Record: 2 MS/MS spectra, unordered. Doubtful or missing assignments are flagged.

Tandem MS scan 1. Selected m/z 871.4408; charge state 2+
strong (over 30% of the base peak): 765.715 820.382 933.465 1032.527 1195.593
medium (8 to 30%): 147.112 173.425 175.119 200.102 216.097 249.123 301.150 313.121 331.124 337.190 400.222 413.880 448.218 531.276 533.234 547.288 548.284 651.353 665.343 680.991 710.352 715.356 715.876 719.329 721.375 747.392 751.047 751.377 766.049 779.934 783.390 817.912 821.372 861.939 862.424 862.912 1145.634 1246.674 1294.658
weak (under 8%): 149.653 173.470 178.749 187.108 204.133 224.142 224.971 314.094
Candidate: FTAQVYVLTK[+58.0055]DEGGR
ID confidence: medium, 75%
Other candidates: something unlisted [very low, 25%]
Peak annotations: 175.119 y1; 200.102 int AQ; 249.123 b2; 301.150 int TAQ; 400.222 int TAQV; 448.218 b4; 533.234 y5; 547.288 b5; 710.352 b6; 719.329 y6; 747.392 y13²⁺; 820.382 y7; 862.424 precursor-H2O²⁺; 933.465 y8; 1032.527 y9; 1195.593 y10; 1294.658 y11

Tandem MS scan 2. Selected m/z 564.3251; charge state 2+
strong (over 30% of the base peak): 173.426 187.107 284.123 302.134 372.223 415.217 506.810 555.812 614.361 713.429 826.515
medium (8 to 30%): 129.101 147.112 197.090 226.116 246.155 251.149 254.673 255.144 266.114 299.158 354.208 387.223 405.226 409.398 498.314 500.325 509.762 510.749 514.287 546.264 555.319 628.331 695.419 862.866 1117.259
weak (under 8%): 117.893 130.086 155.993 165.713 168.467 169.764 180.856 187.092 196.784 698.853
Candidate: DK[+58.0055]LVNKPQK
ID confidence: medium, 75%
Other candidates: something unlisted [very low, 25%]
Peak annotations: 129.101 y1-H2O; 130.086 y1-NH3; 147.112 y1; 226.116 int PQ; 284.123 b2-H2O; 302.134 b2; 372.223 y3; 387.223 a3; 415.217 b3; 506.810 y8²⁺; 514.287 b4; 555.319 precursor-H2O²⁺; 555.812 precursor-NH3²⁺; 614.361 y5; 628.331 b5; 713.429 y6; 826.515 y7

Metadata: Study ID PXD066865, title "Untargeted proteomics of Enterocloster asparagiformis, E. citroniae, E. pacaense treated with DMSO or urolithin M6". Proteins were cut into peptides with trypsin. Measurements were performed with Orbitrap Fusion as the instrument.